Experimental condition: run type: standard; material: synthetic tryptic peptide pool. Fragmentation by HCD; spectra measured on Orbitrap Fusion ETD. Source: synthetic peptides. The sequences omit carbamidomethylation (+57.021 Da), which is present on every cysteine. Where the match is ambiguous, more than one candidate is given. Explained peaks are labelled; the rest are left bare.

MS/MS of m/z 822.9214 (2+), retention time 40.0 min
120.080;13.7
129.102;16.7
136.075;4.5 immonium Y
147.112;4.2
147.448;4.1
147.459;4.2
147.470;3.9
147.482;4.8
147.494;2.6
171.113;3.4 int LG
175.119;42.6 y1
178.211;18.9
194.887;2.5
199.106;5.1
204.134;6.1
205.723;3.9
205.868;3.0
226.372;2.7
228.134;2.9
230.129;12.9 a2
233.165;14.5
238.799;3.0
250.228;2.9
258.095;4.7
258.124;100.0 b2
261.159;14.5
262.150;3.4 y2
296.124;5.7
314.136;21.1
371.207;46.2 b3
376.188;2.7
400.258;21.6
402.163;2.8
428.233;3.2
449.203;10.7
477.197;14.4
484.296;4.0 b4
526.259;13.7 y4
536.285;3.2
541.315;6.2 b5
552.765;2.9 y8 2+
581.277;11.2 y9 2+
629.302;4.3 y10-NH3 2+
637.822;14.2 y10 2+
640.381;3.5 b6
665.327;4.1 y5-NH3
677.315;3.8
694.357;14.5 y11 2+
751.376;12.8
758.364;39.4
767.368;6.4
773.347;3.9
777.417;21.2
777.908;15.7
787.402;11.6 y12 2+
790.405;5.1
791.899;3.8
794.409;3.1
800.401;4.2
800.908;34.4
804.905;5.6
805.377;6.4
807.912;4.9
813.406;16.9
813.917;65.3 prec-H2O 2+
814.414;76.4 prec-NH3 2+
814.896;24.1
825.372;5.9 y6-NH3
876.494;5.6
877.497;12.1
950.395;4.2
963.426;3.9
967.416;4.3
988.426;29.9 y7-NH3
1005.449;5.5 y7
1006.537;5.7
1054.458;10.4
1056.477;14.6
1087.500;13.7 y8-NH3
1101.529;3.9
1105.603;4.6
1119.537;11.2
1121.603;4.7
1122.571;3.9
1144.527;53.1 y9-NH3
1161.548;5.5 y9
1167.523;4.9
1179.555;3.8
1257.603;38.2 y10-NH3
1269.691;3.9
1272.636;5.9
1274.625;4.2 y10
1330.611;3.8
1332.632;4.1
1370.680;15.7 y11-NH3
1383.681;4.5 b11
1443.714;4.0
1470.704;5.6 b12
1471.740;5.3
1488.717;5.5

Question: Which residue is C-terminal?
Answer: R (arginine).

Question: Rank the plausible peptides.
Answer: AWILGVYCRTYSR (0.99)